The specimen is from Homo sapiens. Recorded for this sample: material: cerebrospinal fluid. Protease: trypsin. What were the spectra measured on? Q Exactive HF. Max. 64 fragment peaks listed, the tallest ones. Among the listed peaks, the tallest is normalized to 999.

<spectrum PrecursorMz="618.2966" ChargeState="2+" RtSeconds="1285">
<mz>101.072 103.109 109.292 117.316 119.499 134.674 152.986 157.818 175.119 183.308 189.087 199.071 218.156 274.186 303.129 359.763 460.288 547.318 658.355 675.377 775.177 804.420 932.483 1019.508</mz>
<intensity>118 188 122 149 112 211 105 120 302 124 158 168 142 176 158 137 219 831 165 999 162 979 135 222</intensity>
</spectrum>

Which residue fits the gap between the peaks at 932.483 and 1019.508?
The match is serine (S): gap 87.025, residue mass 87.032.

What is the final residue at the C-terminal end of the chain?
Arginine, i.e. R.

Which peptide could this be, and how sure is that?
ESSQEQSSVVR (almost certain)

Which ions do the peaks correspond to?
m/z 175.119: y1
m/z 274.186: y2
m/z 460.288: y4
m/z 547.318: y5
m/z 675.377: y6
m/z 804.420: y7
m/z 932.483: y8
m/z 1019.508: y9
m/z 658.355: y6-NH3
m/z 199.071: b2-H2O
m/z 189.087: a2
m/z 303.129: int SSQ
m/z 101.072: imm Q

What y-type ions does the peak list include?
y1, y2, y4, y5, y6, y7, y8 and y9.